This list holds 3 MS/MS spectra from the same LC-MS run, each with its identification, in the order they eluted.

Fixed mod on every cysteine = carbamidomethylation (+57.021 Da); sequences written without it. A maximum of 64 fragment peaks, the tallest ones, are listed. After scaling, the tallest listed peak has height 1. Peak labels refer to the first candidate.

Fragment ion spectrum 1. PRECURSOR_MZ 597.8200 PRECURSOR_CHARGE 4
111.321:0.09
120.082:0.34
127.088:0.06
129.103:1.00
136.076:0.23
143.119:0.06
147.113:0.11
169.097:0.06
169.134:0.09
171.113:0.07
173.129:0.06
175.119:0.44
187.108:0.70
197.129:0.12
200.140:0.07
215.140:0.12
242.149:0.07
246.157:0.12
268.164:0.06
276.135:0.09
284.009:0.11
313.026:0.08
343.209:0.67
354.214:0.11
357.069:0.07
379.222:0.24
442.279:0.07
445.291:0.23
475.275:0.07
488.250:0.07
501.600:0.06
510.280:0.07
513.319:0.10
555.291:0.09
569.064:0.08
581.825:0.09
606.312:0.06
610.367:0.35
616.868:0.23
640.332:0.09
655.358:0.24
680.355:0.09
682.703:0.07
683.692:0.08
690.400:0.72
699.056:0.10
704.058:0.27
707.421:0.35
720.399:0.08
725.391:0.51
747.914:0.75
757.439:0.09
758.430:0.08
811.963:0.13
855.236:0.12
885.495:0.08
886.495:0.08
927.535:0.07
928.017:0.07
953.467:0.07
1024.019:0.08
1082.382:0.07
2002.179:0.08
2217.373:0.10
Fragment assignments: 175.119 -> y1; 246.157 -> y2; 343.209 -> y3; 442.279 -> y4; 513.319 -> y5; 610.367 -> y6; 707.421 -> y7; 354.214 -> y7^2; 616.868 -> y11^2; 690.400 -> y12^2; 747.914 -> y13^2; 811.963 -> y14^2; 885.495 -> y15^2; 725.391 -> y18^3; 569.064 -> y19^4; 187.108 -> a2; 143.119 -> int(AV-CO); 169.097 -> int(PA); 169.134 -> int(VP-CO); 171.113 -> int(AV); 197.129 -> int(VP); 242.149 -> int(QL); 268.164 -> int(PAV); 276.135 -> int(FQ); 120.082 -> immonium F
Potential peptides:
1. DVKEM(ox)FKDFQLRQPPAVPAR - very strong
Error: +3.7 ppm

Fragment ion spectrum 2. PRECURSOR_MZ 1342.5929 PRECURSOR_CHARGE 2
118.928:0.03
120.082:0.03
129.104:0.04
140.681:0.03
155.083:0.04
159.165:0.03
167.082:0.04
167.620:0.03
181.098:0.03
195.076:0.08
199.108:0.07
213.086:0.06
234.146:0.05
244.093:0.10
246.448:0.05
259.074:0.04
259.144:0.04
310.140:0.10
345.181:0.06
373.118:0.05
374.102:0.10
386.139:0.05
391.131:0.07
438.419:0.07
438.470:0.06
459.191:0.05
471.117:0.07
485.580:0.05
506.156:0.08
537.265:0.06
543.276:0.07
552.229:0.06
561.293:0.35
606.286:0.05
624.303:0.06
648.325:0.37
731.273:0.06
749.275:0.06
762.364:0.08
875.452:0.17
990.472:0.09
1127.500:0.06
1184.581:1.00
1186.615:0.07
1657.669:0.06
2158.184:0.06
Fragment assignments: 234.146 -> y2; 561.293 -> y5; 648.325 -> y6; 762.364 -> y7; 875.452 -> y8; 990.472 -> y9; 1184.581 -> y11; 749.275 -> b7; 129.104 -> y1-H2O; 345.181 -> y3-H2O; 543.276 -> y5-H2O; 731.273 -> b7-H2O; 181.098 -> int(TP-H2O); 199.108 -> int(TP); 213.086 -> int(PD); 244.093 -> int(DQ); 310.140 -> int(PPD); 391.131 -> int(DQM(ox)); 506.156 -> int(DQM(ox)D); 537.265 -> int(PPDLN); 624.303 -> int(PPDLNS); 120.082 -> immonium F
Potential peptides:
1. SGVDQM(ox)DLFGDMSTPPDLNSPTESK - strong
Error: +3.1 ppm

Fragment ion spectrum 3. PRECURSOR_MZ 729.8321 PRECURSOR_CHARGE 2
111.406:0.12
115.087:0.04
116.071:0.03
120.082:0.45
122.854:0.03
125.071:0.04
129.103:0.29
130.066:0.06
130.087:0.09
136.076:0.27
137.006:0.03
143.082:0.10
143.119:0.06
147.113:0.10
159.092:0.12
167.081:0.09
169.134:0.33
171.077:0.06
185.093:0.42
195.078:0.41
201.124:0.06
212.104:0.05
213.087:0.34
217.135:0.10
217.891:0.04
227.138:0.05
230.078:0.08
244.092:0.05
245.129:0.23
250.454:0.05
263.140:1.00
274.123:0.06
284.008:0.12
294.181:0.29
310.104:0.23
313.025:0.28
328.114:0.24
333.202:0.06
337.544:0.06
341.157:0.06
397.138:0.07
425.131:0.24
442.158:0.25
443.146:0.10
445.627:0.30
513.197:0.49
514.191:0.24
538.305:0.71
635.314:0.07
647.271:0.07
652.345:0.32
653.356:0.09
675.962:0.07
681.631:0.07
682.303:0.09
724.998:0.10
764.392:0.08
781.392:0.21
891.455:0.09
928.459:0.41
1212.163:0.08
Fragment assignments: 147.113 -> y1; 294.181 -> y2; 538.305 -> y4; 652.345 -> y5; 781.392 -> y6; 928.459 -> y7; 129.103 -> y1-H2O; 130.087 -> y1-NH3; 635.314 -> y5-NH3; 213.087 -> b2-H2O; 328.114 -> b3-H2O; 442.158 -> b4-H2O; 443.146 -> b4-NH3; 513.197 -> b5-H2O; 120.082 -> immonium F
Potential peptides:
1. (ac)-STDNAFENPFFK - very strong
Error: +2.3 ppm

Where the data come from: Sample from Homo sapiens. Proteins were subjected to digestion with trypsin. Peptide fragmentation: HCD.